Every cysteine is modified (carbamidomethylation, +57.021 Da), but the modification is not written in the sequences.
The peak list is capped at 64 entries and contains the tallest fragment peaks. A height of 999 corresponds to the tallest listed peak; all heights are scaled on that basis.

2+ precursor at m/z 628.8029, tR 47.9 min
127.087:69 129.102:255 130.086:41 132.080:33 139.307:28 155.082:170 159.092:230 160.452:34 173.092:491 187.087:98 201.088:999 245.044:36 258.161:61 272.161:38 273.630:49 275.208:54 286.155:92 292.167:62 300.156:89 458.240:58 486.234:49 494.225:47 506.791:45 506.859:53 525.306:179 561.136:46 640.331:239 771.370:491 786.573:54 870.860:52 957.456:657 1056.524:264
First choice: AEVWMDSYKK - confident
Chemical formula: C57H85N13O17S | Calculated monoisotopic mass: 1255.5907 Da | Share of listed intensity explained: 85% | Measured neutral mass: 1255.591 Da | Order not shown by the fragments: A1-E2, S7-Y8
Peaks accounted for: y2 275.208, y4 525.306, y5 640.331, y6 771.370, y7 957.456, y8 1056.524, b2 201.088, b3 300.156, b4 486.234, y1-H2O 129.102, y1-NH3 130.086, a2 173.092, a3 272.161, a4 458.240, internal VW-CO 258.161, internal VW 286.155, internal YK 292.167, internal DSYK 494.225, imm W 159.092

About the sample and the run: Sample source (organism): Homo sapiens. Tandem mass spectra were obtained by HCD.